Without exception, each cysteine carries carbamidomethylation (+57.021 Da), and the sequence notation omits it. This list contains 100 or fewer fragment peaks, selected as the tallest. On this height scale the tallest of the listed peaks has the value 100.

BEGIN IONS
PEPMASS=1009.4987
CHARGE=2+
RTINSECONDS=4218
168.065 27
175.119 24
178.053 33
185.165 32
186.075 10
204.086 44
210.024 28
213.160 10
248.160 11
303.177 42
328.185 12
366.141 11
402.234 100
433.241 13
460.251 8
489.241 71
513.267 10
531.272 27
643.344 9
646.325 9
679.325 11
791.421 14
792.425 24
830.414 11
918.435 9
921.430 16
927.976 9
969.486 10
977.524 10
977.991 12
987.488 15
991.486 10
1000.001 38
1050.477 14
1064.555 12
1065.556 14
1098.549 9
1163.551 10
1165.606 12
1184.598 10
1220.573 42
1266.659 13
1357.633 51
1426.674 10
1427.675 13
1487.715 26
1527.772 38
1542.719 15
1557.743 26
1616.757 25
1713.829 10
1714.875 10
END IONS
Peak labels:
402.234: y(4)
1357.633: y(13)
1220.573: y(12)
531.272: y(5)
1487.715: b(14)
1557.743: y(15)
1616.757: b(15)
921.430: y(9)
1050.477: y(10)
248.160: y(2)
679.325: y(13)^2+
1713.829: b(16)
513.267: y(5)-18
1163.551: y(11)
643.344: b(6)-18
927.976: y(18)^2+
Suggested sequence: YPSLSIHGIEGAFDEPGTK 99%
Elemental formula: C91H136N22O30; Calculated mass: 2016.9793 Da; Error: +1.8 ppm; Share of listed intensity explained: 37%; Bond coverage: 11 of 18; Source protein: Beta-Ala-His dipeptidase (CNDP1, Q96KN2); Protein's organism: Homo sapiens; Neutral mass: 2016.983 Da; Stretches of unproven order: P2-L4, S5-I6, G11-D14, T18-K19

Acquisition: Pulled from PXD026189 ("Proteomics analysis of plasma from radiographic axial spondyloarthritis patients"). Biological source: Homo sapiens. Sample details: material: depleted plasma; time: baseline; treatment: none (pre-treatment); clinical group: axial spondyloarthritis, non-responder. The proteins had been digested by trypsin. Instrument: Q Exactive HF.